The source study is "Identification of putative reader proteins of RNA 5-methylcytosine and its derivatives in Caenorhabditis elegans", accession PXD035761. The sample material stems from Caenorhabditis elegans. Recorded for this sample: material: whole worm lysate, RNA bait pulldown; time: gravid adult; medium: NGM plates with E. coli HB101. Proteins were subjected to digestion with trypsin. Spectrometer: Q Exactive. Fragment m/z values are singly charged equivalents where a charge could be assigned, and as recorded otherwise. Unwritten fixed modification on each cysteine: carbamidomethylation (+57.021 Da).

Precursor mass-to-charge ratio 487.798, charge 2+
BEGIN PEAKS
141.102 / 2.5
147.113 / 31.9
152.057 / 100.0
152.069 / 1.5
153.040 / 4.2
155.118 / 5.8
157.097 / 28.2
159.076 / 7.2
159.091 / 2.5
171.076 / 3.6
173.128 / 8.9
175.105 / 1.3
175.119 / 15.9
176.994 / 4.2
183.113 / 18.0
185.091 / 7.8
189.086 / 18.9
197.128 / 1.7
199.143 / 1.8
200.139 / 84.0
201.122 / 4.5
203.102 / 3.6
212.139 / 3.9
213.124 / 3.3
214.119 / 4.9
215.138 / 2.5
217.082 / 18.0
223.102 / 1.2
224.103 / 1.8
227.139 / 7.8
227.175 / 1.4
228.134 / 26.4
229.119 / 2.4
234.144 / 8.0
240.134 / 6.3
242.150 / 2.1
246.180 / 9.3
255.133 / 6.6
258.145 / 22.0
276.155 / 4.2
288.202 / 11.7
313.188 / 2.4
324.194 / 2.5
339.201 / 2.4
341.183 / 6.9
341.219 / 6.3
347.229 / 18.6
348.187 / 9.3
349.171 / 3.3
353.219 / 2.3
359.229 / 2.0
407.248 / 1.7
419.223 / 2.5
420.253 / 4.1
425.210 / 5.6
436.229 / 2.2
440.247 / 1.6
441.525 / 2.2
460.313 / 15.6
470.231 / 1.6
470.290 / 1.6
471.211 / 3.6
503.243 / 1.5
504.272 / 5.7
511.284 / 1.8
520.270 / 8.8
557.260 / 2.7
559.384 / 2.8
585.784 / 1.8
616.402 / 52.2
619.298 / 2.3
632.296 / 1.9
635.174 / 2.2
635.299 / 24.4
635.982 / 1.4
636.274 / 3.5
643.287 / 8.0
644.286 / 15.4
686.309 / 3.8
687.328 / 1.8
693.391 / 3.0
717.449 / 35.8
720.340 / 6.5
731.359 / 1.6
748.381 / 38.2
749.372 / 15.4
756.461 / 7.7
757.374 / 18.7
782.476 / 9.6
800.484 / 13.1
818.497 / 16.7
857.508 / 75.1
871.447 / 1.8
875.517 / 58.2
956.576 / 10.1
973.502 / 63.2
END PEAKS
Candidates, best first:
#1 VGTTGVITVK (secure)
Chemical formula: C43H79N11O14; Explained intensity: 35%; Backbone bonds with an ion: 9 of 9; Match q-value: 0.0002; Taxon: Caenorhabditis elegans; Measured neutral mass: 973.581 Da; Residues the ladder does not order: none
Fragment ions: 147.113: y1+ | 157.097: b2+ | 240.134: b3-H2O+ | 246.180: y2+ | 258.145: b3+ | 341.183: b4-H2O+ | 347.229: y3+ | 359.229: y7++ | 460.313: y4+ | 559.384: y5+ | 616.402: y6+ | 717.449: y7+ | 800.484: y8-H2O+ | 818.497: y8+ | 857.508: y9-H2O+ | 875.517: y9+